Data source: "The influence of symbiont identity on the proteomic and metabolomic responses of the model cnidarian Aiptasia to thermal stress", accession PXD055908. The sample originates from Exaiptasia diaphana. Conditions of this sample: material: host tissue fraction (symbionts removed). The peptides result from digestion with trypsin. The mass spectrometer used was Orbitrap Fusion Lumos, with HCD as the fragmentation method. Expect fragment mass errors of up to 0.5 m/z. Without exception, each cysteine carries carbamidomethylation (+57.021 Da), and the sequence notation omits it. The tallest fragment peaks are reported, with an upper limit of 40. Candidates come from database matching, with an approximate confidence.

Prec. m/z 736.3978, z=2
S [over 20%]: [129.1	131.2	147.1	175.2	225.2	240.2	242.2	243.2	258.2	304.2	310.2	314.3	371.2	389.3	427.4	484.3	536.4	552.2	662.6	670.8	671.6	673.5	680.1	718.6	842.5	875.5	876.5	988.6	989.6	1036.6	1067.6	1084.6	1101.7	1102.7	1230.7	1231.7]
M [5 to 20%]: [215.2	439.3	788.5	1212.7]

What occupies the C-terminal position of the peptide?
It is lysine (K).

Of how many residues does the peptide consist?
Length: 12 residues.

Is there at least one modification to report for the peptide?
No modification to report.

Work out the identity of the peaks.
y1 +K 147.1
y3 +NK 389.3
y4 +F 536.4
y5 +H 673.5
y6 +D 788.5
y7 +S 875.5
y8 +L 988.6
y9 +I 1101.7
y10 +E 1230.7
y11++ +Q 680.1
b2 +IQ 242.2
b3 +E 371.2
b4 +I 484.3
y1-H2O 129.1
y2-NH3 258.2
y9-NH3 1084.6
y10-H2O 1212.7
b2-NH3 225.2
y7 isotope 876.5
y8 isotope 989.6
y9 isotope 1102.7
y10 isotope 1231.7

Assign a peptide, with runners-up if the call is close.
IQEILSDHFNKK [almost certain]

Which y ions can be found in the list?
y1, y3, y4, y5, y6, y7, y8, y9, y10 and y11.